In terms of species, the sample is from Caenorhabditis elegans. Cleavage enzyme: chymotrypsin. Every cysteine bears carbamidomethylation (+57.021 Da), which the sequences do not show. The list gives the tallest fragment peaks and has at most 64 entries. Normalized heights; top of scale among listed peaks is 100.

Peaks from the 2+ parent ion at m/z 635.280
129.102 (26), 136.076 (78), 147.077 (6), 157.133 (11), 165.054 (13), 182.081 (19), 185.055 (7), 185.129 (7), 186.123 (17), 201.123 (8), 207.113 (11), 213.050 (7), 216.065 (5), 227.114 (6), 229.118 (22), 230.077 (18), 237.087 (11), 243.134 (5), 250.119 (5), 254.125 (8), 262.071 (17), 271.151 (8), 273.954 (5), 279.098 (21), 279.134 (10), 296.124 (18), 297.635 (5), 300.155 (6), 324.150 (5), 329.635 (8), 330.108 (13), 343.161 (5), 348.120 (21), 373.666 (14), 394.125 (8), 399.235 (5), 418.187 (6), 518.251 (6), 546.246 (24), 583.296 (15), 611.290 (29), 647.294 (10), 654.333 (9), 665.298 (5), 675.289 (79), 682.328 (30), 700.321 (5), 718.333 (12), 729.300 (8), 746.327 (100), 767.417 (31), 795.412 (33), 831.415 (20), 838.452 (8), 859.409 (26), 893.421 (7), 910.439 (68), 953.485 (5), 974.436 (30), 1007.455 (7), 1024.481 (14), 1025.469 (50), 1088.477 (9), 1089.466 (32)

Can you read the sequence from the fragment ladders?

Neutral mass 1268.545 Da (precursor m/z 635.280, 2+).

b series | from N-terminus | start H+ (1.007):
b2 271.151: +270.144 = a gap, perhaps N + R
b3 418.187: +147.036 = M(+15.99)
b4 546.246: +128.059 = Q
b5 675.289: +129.043 = E
b6 746.327: +71.038 = A
b7 859.409: +113.082 = L/I
b8 974.436: +115.027 = D
b9 1088.477: +114.041 = N
Interval from the last b ion to the full peptide (MH+ less H2O): 163.07 = Y

Combined: [270.144 Da]M(ox)QEALDNY. These steps give only the mass of each gap. I and L are not distinguished.

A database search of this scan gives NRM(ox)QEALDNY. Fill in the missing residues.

270.144: NR, 270.144 by calculation
Calculated mass 1268.546 Da; observed 1268.545 Da.

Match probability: 0.99
Identified fragments: 182.08 = y1, 296.12 = y2, 271.15 = b2, 418.19 = b3, 546.25 = b4, 675.29 = b5, 746.33 = b6, 373.67 = b6^2, 859.41 = b7, 974.44 = b8, 1088.48 = b9, 279.10 = y2-NH3, 394.13 = y3-NH3, 254.13 = b2-NH3, 611.29 = b5-CH4SO, 329.64 = b5-NH3^2, 682.33 = b6-CH4SO, 729.30 = b6-NH3, 795.41 = b7-CH4SO, 910.44 = b8-CH4SO, 1024.48 = b9-CH4SO, 518.25 = a4, 647.29 = a5, 718.33 = a6, 831.42 = a7, 157.13 = int AL-CO, 185.13 = int AL, 201.12 = int LD-CO, 229.12 = int LD, 230.08 = int DN, 300.16 = int ALD, 343.16 = int LDN, 136.08 = imm Y